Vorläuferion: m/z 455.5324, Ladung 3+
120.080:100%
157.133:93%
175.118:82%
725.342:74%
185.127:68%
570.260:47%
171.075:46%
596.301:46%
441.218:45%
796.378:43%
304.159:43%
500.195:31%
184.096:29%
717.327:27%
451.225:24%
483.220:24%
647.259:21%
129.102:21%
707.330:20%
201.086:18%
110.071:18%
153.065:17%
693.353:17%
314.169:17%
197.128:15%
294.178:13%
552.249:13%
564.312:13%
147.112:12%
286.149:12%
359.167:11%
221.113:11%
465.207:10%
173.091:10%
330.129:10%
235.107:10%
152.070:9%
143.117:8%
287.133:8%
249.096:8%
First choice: [+42.0106]-EVDDFFEHER, 0.90
Chemical formula: C60H81N15O22 | Explained intensity: 37% | Backbone bonds with an ion: 5 of 9 | Organism: Homo sapiens | Observed mass: 1363.575 Da | Residues whose order the peaks leave open: E1-F5
Assigned peaks: 110.071: imm H, 120.080: imm F, 175.118: y1, 221.113: y3^2, 286.149: y2-18, 287.133: y2-17, 304.159: y2, 330.129: internal VDD, 359.167: y5^2, 441.218: y3, 552.249: y4-18, 570.260: y4, 717.327: y5

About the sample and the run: This sample is of Homo sapiens origin. enzyme=trypsin. Fragmentation: HCD.